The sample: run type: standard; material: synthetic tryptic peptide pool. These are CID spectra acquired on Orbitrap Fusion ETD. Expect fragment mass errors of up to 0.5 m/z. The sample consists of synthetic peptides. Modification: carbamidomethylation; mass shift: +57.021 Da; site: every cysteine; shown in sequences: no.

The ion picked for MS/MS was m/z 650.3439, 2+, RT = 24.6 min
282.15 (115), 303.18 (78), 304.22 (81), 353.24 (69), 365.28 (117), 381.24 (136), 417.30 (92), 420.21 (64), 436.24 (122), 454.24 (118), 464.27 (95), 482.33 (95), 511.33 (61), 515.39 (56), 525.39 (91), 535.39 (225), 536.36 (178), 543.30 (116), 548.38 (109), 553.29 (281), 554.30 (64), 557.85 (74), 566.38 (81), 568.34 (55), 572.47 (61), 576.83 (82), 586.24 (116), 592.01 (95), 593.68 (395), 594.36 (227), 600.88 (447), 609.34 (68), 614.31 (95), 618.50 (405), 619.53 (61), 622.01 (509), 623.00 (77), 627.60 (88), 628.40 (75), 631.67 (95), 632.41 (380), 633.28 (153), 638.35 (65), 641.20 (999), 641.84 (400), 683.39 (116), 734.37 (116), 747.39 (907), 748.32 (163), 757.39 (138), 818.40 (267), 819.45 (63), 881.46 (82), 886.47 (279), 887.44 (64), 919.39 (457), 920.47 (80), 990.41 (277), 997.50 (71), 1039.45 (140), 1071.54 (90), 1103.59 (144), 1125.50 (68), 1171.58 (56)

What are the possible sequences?
VPLATAPM(+15.99)AEQR
P(correct): 99%

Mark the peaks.
641.20 is parent-H2O 2+; 747.39 is y6; 919.39 is y8; 600.88 is y11 2+; 632.41 is b7-H2O; 553.29 is b6; 990.41 is y9; 818.40 is y7; 535.39 is b6-H2O; 748.32 is y6 isotope; 1103.59 is y10; 381.24 is b4; 454.24 is a5; 282.15 is a3; 482.33 is b5; 464.27 is b5-H2O; 920.47 is y8 isotope; 303.18 is y2; 997.50 is b10; 353.24 is a4; 1125.50 is b11; 554.30 is b6 isotope; 819.45 is y7 isotope

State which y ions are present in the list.
y2, y6, y7, y8, y9, y10 and y11.